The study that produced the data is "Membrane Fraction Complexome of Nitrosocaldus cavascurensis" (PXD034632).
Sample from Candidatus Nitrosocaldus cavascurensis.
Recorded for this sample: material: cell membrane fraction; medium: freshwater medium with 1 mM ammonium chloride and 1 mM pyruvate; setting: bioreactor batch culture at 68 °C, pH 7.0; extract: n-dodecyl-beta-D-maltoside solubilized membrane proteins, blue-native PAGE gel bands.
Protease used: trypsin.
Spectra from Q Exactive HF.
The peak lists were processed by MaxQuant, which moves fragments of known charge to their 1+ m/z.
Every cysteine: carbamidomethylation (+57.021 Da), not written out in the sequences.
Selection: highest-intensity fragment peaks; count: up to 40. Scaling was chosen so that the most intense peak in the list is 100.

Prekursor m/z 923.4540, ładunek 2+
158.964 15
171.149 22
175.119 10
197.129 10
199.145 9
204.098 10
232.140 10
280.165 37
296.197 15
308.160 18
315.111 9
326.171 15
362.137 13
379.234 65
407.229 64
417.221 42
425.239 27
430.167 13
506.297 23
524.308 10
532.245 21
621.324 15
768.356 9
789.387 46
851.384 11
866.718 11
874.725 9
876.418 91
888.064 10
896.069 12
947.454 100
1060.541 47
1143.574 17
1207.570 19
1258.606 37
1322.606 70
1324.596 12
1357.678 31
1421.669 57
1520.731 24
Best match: EPVVVDM(ox)LASGSIDANGR
Confidence in the match: 99%
Modifications: oxidation on M7; Elemental formula: C76H128N22O29S; Calculated monoisotopic mass: 1844.8938 Da; Precursor error: -0.2 ppm; Explained intensity: 80%; Cleavages seen: 12 of 17; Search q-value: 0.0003; Protein match: Uncharacterized protein (NCAV_1290, A0A2K5AS50); Location: 467-484; Order taken from the database: E1-V3, G11-I13, A15-N16
Fragment matches:
158.964 15 n/a
171.149 22 VV-CO internal
175.119 10 y1
197.129 10 PV internal
199.145 9 VV internal
204.098 10 n/a
232.140 10 y2
280.165 37 n/a
296.197 15 PVV internal
308.160 18 b3-H2O
315.111 9 n/a
326.171 15 b3
362.137 13 VDM(ox) internal
379.234 65 n/a
407.229 64 b4-H2O
417.221 42 y4
425.239 27 b4
430.167 13 n/a
506.297 23 b5-H2O
524.308 10 b5
532.245 21 y5
621.324 15 b6-H2O
768.356 9 b7-H2O
789.387 46 y8
851.384 11 n/a
866.718 11 n/a
874.725 9 n/a
876.418 91 y9
888.064 10 n/a
896.069 12 n/a
947.454 100 y10
1060.541 47 y11
1143.574 17 y12-CH4SO
1207.570 19 y12
1258.606 37 y13-CH4SO
1322.606 70 y13
1324.596 12 n/a
1357.678 31 y14-CH4SO
1421.669 57 y14
1520.731 24 y15